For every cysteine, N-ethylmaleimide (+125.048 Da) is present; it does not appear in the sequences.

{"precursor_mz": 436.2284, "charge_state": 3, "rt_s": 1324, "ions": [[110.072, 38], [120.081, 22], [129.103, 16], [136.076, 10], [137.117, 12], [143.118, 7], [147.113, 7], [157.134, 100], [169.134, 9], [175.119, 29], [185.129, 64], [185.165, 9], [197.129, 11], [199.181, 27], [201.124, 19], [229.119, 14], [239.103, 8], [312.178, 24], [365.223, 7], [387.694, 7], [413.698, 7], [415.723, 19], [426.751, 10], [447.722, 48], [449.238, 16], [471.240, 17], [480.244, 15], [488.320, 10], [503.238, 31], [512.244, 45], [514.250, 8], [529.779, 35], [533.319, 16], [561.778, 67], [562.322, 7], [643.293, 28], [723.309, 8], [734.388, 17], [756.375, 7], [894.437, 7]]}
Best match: ALVEGQM(+15.99)LHHR
Probability: 99%
Mods: oxidation on M7; Molecular formula: C55H91N19O16S; Precursor error: +1.7 ppm; Backbone bonds with an ion: 7 of 10; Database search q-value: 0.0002; Protein match: Xylulose kinase (Dmel\CG3534, Q9VEQ0); Neutral mass: 1305.663 Da; Residues whose order the peaks leave open: A1-L2, G5-M7
Labelled peaks:
110.07: H immonium
157.13: a2
175.12: y1
185.13: b2
201.12: int VE-CO
229.12: int VE
312.18: y2
415.72: y7-CH4SO++
447.72: y7++
449.24: y3
480.24: y8-CH4SO++
503.24: y8-H2O++
512.24: y8++
529.78: y9-CH4SO++
561.78: y9++
562.32: y4
894.44: y7

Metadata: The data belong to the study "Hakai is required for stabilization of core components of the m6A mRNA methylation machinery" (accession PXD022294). The material is from Drosophila melanogaster. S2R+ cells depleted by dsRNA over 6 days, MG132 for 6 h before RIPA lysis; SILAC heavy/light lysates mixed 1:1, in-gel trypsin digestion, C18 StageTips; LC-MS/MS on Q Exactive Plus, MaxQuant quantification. Recorded for this sample: strain: S2R+; material: cells; silac mix: Hakai knockdown (heavy) vs lacZ control knockdown (light), forward. Proteins were digested with trypsin. MS/MS on Q Exactive Plus, fragmentation by HCD.